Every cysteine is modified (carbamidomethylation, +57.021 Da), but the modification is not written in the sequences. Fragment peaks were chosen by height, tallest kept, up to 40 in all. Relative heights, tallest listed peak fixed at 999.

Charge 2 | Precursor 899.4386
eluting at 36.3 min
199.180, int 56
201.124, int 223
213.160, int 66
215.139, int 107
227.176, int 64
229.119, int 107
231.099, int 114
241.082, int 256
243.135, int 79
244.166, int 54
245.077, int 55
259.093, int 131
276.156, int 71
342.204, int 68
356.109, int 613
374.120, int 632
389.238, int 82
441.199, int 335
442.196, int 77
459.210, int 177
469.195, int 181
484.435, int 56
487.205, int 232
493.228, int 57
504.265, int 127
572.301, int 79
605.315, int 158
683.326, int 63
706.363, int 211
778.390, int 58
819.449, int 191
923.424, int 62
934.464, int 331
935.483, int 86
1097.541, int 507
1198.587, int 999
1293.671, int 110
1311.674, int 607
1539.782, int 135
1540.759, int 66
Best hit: EEDILTYDLTTDLEK, probability 99%
Chemical formula: C78H124N16O32
Precursor mass error: +3.3 ppm
Explained intensity: 83%
Observed mass: 1796.863 Da
Order not shown by the fragments: Y7-D8, E14-K15
Marked peaks: {"int IL-CO": 199.18, "int DI-CO": 201.12, "int LT": 215.14, "int IL": 227.18, "int DI": 229.12, "a2": 231.10, "b2-H2O": 241.08, "int LE": 243.14, "int ED": 245.08, "b2": 259.09, "y2": 276.16, "int DIL": 342.20, "b3-H2O": 356.11, "b3": 374.12, "y3": 389.24, "a4": 459.21, "b4-H2O": 469.20, "b4": 487.21, "int LTYD": 493.23, "y4": 504.27, "y5": 605.32, "b6-H2O": 683.33, "y6": 706.36, "y7": 819.45, "y9": 1097.54, "y10": 1198.59, "y11-H2O": 1293.67, "y11": 1311.67, "y13": 1539.78}

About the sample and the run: The sample: organism: Plasmodium falciparum; strain: NF54; extract: streptavidin pull-down of biotinylated proteins; method: nanoLC-MS/MS Orbitrap Exploris 480 DDA positive mode. The protease here was trypsin. MS/MS fragmentation: HCD.